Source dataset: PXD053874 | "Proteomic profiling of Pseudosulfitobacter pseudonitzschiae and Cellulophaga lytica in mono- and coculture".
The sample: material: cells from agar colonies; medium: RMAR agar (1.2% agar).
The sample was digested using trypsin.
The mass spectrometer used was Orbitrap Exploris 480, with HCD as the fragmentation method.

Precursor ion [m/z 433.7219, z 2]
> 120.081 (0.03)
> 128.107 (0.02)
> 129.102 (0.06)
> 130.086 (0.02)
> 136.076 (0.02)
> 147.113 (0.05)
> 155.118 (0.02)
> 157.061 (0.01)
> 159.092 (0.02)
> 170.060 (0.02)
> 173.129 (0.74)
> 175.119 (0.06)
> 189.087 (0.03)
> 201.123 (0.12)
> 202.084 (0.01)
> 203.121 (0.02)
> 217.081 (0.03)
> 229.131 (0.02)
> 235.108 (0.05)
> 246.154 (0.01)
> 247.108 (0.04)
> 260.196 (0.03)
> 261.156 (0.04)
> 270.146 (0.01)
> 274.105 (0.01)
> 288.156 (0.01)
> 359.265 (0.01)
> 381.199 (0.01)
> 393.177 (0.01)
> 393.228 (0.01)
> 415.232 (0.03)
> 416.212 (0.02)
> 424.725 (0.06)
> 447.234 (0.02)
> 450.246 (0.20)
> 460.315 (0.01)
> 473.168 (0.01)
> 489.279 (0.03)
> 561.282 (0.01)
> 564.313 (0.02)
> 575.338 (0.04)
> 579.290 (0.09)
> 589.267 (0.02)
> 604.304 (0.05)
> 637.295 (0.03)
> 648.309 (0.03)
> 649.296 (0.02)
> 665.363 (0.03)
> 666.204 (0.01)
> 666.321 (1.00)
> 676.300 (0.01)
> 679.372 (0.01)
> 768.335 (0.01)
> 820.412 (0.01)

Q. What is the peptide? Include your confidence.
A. SISEGFAR, very strong, 99%

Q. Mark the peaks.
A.
666.321	y6
173.129	a2
450.246	y4
201.123	b2
579.290	y5
175.119	y1
120.081	imm(F)
189.087	int. SE-CO
217.081	int. SE
648.309	y6-H2O
649.296	y6-NH3
229.131	y2-NH3
246.154	y2
381.199	y7-H2O++
288.156	b3
393.228	y3
274.105	int. SEG
270.146	b3-H2O
561.282	y5-H2O

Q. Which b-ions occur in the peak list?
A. b2 and b3.

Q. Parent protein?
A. Threonine--tRNA ligase (thrS, F0RHF8, Cellulophaga lytica), residues 26 to 33.